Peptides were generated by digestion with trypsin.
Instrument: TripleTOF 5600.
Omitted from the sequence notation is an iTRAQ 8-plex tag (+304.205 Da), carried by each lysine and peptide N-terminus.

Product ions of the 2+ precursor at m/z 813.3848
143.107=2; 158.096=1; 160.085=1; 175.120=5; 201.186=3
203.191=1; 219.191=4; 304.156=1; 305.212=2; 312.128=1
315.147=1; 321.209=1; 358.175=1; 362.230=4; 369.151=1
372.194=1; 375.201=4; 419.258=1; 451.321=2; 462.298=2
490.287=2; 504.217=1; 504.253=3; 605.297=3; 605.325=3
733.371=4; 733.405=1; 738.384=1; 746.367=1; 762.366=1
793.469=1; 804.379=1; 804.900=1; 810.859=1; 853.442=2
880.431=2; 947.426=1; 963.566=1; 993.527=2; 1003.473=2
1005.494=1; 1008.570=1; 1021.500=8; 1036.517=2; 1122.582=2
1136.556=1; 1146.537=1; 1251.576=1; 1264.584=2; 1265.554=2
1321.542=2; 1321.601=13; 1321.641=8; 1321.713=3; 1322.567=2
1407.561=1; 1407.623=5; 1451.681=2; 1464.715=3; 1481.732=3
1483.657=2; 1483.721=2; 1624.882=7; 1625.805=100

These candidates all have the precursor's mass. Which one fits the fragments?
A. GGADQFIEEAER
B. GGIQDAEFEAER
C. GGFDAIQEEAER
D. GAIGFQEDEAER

A, i.e. GGADQFIEEAER.

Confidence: 99%
Ion assignments: prec at 1625.805 | y8 at 1021.500 | y1 at 175.120 | b1 at 362.230 | y3 at 375.201 | b5 at 733.371 | b4 at 605.325 | y8-H2O at 1003.473 | b6 at 880.431 | cleaved tag at 305.212 | b8 at 1122.582 | b3 at 490.287 | y11 at 1264.584 | b7 at 993.527 | b11 at 1451.681 | a3 at 462.298 | y2 at 304.156 | y6 at 746.367 | b2 at 419.258 | y3-NH3 at 358.175 | prec-NH3^2+ at 804.900